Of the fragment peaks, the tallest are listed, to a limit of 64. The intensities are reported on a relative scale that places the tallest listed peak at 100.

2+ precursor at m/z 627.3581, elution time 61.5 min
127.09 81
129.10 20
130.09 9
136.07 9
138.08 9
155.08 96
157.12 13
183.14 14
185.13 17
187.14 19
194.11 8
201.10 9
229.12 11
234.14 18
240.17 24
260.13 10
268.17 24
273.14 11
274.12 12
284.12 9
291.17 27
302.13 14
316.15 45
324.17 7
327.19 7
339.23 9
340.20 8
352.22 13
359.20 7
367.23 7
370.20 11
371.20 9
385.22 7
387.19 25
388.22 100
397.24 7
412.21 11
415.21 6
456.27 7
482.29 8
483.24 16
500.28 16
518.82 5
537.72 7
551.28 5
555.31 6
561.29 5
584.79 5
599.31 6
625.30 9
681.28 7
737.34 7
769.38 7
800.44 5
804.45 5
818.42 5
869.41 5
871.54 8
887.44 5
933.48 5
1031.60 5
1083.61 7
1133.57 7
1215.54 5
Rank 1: GPIVSDLAIPGSK
Match confidence: 99%
Monoisotopic mass: 1252.7027 Da
Error: -0.8 ppm
Bond coverage: 7 of 12
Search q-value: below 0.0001
Measured neutral mass: 1252.702 Da
Order not shown by the fragments: G1-P2, D6-I9, S12-K13
Interpreted peaks:
- 388.22: y4
- 155.08: b2
- 127.09: a2
- 316.15: SDL internal
- 291.17: y3
- 268.17: b3
- 240.17: a3
- 129.10: y1-H2O
- 234.14: y2
- 229.12: DL internal
- 370.20: y4-H2O
- 371.20: y4-NH3
- 367.23: b4
- 555.31: y6-NH3
- 551.28: b6-H2O
- 800.44: y8

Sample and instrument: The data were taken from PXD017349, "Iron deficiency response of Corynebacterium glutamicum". Sampled organism(s): Corynebacterium glutamicum ATCC 13032. The proteins underwent trypsin digestion. The measurements were made on TripleTOF 6600.